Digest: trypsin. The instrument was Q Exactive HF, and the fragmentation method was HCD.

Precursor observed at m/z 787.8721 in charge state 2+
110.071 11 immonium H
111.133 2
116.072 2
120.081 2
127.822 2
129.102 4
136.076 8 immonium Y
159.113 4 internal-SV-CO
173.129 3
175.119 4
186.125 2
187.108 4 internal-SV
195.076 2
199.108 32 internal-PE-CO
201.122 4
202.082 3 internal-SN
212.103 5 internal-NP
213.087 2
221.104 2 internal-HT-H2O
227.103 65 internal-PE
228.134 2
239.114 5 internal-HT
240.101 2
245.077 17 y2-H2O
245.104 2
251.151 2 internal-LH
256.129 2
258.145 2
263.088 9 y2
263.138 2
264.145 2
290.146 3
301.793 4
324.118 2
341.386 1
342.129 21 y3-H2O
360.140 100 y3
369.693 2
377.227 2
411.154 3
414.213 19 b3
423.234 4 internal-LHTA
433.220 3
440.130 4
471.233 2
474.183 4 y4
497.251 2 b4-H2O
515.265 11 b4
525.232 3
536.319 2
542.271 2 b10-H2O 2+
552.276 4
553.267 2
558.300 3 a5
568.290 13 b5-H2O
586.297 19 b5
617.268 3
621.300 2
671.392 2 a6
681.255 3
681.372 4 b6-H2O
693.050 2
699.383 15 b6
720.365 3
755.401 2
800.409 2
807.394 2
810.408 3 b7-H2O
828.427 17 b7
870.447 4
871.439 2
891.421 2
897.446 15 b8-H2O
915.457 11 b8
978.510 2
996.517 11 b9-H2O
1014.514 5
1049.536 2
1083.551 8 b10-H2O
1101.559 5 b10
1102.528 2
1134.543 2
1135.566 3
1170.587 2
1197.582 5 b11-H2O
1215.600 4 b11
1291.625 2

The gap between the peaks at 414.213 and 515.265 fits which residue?
With a residue mass of 101.048, threonine (T) matches the gap of 101.052.

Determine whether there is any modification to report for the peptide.
None.

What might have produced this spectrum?
#1 YLHTALESVSNPED: 0.99

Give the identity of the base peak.
Identity of m/z 360.140: y3 - the last 3 residues (PED), charge 1+.

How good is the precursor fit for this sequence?
The calculated m/z comes out at 787.8703, for an error of +2.3 ppm.